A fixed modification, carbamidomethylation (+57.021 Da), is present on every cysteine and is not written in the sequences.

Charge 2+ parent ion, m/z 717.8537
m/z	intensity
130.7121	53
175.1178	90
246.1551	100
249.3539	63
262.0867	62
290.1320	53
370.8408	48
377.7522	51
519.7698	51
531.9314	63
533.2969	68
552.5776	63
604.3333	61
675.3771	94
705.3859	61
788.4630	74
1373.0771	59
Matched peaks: 175.1178 -> y1; 262.0867 -> b2; 533.2969 -> y5; 604.3333 -> y6; 675.3771 -> y7; 788.4630 -> y8
Best candidate: NM(ox)QQELAASLASR
Confidence in the match: almost certain
Close rivals: -
PTMs: oxidation on M2
Formula: C57H99N19O22S
Bond coverage: 6 of 12
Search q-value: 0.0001
Protein match: F-actin-capping protein subunit beta (TRIADDRAFT_64014, B3RZI5)
Location: 274-286
Neutral mass: 1433.693 Da
Order not fixed by the main ion series: N1-M2, Q3-E5, S9-S12

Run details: Material from Trichoplax sp. H2 was analysed. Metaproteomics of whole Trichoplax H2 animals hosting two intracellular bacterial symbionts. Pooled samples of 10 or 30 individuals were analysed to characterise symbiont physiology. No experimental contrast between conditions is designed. Enzyme used for proteolysis: trypsin. Fragment spectra were generated by HCD and measured on Q Exactive.